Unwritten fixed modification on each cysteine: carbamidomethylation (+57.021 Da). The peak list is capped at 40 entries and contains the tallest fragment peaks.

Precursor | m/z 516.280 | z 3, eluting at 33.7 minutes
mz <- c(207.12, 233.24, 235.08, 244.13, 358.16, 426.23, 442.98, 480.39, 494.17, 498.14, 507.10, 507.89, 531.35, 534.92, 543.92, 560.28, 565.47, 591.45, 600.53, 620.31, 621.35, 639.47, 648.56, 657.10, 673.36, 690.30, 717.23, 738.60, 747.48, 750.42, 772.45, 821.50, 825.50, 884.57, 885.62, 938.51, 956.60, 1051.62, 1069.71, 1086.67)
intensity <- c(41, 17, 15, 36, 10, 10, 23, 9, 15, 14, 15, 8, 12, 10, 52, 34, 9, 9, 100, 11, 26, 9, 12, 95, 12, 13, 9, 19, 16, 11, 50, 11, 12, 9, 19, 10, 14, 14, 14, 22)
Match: AYILSDHGFVSLPK (prob. 98%)
Calculated mass: 1545.8191 Da; Matched intensity: 57%; Cleavages seen: 8 of 13; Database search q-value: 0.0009; Order taken from the database: S5-D6, F9-L12, P13-K14
Peak labels:
mz,ion
244.13,y(2)
690.30,y(6)
747.48,y(7)
884.57,y(8)
442.98,y(8)(2+)
1086.67,y(10)
543.92,y(10)(2+)
600.53,y(11)(2+)
657.10,y(12)(2+)
738.60,y(13)(2+)
235.08,b(2)
426.23,y(4)-H2O
673.36,y(6)-NH3
534.92,y(10)-H2O(2+)
591.45,y(11)-H2O(2+)
207.12,a(2)

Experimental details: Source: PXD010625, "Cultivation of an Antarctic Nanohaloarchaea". The sample: run type: fraction series; organism: Candidatus Nanohaloarchaeum antarcticus with Halorubrum lacusprofundi (enrichment co-culture); material: cells (whole cell protein extract); extract: SDS-PAGE gel slice, in-gel trypsin digest; fraction: gel slice 95-175 kDa. The peptides come from proteins digested with trypsin. Acquired on Orbitrap Fusion Lumos. Low-resolution MS/MS; allow 0.5 m/z on fragment masses.